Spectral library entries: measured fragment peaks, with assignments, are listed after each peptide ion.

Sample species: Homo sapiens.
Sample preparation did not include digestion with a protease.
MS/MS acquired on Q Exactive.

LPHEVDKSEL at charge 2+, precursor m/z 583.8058
126.052	87	?
129.102	189	?
132.102	45	y1
138.055	98	?
168.065	46	?
183.149	39	a2
186.076	56	?
204.086	141	?
211.144	34	b2
217.082	47	int(SE)
235.119	51	int(PH)
243.133	73	y2-H2O
260.198	49	?
267.109	67	int(HE)
481.202	54	int(HEVD)
591.297	35	y5
594.252	37	?
609.297	36	?
612.266	35	?
690.368	60	y6
691.352	35	?
793.345	95	?
807.362	60	?
819.409	128	y7
825.371	144	?
843.383	117	?
846.447	77	?
878.440	83	?
882.429	83	?
906.429	224	?
938.471	65	?
946.428	110	?
956.467	999	y8
964.438	36	?
1007.516	32	a9
1035.513	126	b9
1053.522	522	y9
1085.449	50	?
1148.586	70	?
1166.618	390	?
Confidence: very high, 99%